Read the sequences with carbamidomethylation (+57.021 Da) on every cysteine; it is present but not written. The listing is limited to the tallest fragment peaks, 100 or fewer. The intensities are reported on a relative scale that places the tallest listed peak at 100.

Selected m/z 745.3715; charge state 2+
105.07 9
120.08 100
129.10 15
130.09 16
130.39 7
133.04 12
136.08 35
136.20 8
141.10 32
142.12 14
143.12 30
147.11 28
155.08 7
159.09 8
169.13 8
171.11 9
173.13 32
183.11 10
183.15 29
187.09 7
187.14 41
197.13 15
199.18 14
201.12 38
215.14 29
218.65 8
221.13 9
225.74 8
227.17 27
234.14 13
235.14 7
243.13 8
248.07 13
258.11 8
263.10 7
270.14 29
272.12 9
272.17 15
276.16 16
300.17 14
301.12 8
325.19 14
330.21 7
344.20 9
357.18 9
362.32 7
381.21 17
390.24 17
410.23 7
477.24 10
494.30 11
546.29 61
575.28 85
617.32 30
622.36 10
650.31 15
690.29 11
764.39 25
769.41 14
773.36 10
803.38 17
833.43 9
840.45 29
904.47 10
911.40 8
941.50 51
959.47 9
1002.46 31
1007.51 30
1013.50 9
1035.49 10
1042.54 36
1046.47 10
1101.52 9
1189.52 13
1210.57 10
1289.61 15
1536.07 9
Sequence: ISSCTTAFQLSFK
Certainty: 0.99
Theoretical neutral mass: 1488.7283 Da
Error: +0.1 ppm
Matched intensity: 32%
Bonds covered: 9 of 12
Protein match: MAM domain-containing protein (TRIADDRAFT_59475, B3S5U1)
Location: 2010-2022
Ions assigned: 120.08: Imm-F | 129.10: y1-H2O | 130.09: y1-NH3 | 133.04: Imm-C(cam) | 147.11: y1 | 173.13: a2 | 183.11: b2-H2O | 201.12: b2 | 270.14: b3-H2O | 381.21: y3 | 494.30: y4 | 622.36: y5 | 769.41: y6 | 840.45: y7 | 941.50: y8 | 1042.54: y9 | 1289.61: y11

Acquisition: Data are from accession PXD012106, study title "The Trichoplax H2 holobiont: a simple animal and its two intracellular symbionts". Source organism: Trichoplax sp. H2. The sample: material: whole animals. For digestion, trypsin was used. For these measurements the instrument was Q Exactive and fragmentation was done by HCD.